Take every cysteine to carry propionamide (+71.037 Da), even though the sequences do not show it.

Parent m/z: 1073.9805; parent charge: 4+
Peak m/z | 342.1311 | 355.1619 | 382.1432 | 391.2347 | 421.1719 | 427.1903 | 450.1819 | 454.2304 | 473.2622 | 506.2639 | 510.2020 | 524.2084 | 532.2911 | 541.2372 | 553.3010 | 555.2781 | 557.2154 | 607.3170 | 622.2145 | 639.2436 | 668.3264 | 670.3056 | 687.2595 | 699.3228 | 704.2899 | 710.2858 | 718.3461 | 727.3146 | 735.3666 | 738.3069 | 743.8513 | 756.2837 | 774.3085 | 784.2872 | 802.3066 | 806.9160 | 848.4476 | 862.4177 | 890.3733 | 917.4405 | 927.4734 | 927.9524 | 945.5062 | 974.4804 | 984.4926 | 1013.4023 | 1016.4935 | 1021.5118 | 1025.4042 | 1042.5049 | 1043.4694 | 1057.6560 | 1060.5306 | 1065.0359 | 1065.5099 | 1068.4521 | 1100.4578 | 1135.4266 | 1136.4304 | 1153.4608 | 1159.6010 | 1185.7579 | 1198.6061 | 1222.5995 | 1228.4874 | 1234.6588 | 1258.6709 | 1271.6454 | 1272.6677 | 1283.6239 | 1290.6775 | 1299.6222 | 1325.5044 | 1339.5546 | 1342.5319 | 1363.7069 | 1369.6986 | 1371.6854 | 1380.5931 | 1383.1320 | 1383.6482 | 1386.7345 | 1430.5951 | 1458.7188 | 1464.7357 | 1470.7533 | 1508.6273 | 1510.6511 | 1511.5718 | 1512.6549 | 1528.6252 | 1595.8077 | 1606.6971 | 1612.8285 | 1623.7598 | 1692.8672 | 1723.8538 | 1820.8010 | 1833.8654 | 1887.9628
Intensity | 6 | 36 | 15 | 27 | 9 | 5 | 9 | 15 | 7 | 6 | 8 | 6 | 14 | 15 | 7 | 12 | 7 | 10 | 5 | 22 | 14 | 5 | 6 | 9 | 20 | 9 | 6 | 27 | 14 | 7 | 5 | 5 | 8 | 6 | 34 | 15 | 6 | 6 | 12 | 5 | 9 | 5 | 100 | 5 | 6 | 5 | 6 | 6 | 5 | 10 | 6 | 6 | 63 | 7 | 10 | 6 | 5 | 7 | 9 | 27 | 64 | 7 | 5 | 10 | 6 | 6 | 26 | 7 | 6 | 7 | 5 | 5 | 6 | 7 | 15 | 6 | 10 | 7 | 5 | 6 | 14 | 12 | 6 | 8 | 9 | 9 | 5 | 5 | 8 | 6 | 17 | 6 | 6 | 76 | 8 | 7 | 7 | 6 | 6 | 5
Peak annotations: 391.2347: y3 +PFK, 506.2639: y4 +D, 607.3170: y5 +T, 735.3666: y6 +Q, 848.4476: y7 +I, 945.5062: y8 +P, 473.2622: y8^2, 1060.5306: y9 +D, 1159.6010: y10 +V, 1258.6709: y11 +V, 1386.7345: y12 +Q, 1612.8285: y14 +PE, 806.9160: y14^2, 1887.9628: y16 +FQ, 1383.1320: y23^2, 382.1432: b3 +M[+15.9949]AY, 510.2020: b4 +Q, 639.2436: b5 +E, 802.3066: b6 +Y, 1013.4023: b8 +PN, 1228.4874: b10 +SQ, 1342.5319: b11 +N, 1528.6252: b12 +W, 718.3461: y6-17, 1042.5049: y9-18, 1369.6986: y12-17, 1595.8077: y14-17, 1723.8538: y15-17, 862.4177: y15-17^2, 622.2145: b5-17, 738.3069: b6-64, 784.2872: b6-18, 1325.5044: b11-17, 1511.5718: b12-17, 774.3085: a6, 342.1311: int. PED, 355.1619: int. QPE, 421.1719: int. YQE, 450.1819: int. CFQ, 454.2304: int. PEQV, 541.2372: int. PNSQN, 553.3010: int. PEQVV, 555.2781: int. PIQTD, 668.3264: int. PEQVVD, 704.2899: int. PEDTNF, 727.3146: int. PNSQNW
Top hit: M[+15.9949]AYQEYPNSQNWPEDTNFCFQPEQVVDPIQTDPFK
Reliability: high, 99%
Molecular formula: C192H270N46O63S2
Calculated mass: 4291.8779 Da
Precursor mass error: +3.5 ppm
Explained intensity: 68%
Backbone bonds with an ion: 20 of 34
From protein: Microtubule-associated protein 4 (MAP4, P27816)
Residues: 108-142
Neutral mass: 4291.893 Da

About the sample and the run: Sampled organism(s): Homo sapiens. Conditions of this sample: material: anti-Flag immunoprecipitate from whole-cell lysate; extract: Flag affinity pull-down, SDS-PAGE gel bands. Protease: trypsin. Mass spectrometer Q Exactive HF, fragmentation HCD.